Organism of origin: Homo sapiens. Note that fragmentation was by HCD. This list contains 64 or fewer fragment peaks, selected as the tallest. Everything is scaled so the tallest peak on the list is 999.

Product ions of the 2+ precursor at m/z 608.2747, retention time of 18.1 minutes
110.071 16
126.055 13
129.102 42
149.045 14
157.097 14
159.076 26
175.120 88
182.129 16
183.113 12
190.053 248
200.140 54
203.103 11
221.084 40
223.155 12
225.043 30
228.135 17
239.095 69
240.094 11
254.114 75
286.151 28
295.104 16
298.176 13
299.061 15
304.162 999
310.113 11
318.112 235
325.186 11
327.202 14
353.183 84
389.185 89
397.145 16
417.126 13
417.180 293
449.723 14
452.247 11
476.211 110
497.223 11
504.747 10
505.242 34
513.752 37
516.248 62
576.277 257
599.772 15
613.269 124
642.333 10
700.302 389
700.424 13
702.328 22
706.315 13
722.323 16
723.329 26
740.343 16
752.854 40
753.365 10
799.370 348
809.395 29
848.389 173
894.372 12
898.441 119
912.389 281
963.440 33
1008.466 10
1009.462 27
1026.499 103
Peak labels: 175.120 [y1] | 304.162 [y2] | 476.211 [y4] | 613.269 [y5] | 700.302 [y6] | 799.370 [y7] | 898.441 [y8] | 449.723 [y8^2] | 1026.499 [y9] | 513.752 [y9^2] | 190.053 [b1] | 318.112 [b2] | 417.180 [b3] | 516.248 [b4] | 740.343 [b6] | 912.389 [b8] | 286.151 [y2-H2O] | 1009.462 [y9-NH3] | 504.747 [y9-H2O^2] | 505.242 [y9-NH3^2] | 254.114 [b2-CH4SO] | 353.183 [b3-CH4SO] | 848.389 [b8-CH4SO] | 894.372 [b8-H2O] | 389.185 [a3] | 576.277 [prec-CH4SO^2] | 200.140 [int(QV-CO)] | 228.135 [int(QV)] | 310.113 [int(HGD)] | 327.202 [int(QVV)] | 397.145 [int(SHGD)] | 110.071 [imm. H]
Candidate sequences:
1) [+42.0106]-M[+15.9949]QVVSHGDER [high, 99%]
Modifications: acetylation on the N-terminus and oxidation on M1
Elemental formula: C48H78N16O19S
Explained intensity: 87%
Bond coverage: 8 of 9
Measured neutral mass: 1214.535 Da
Residues whose order the peaks leave open: G7-D8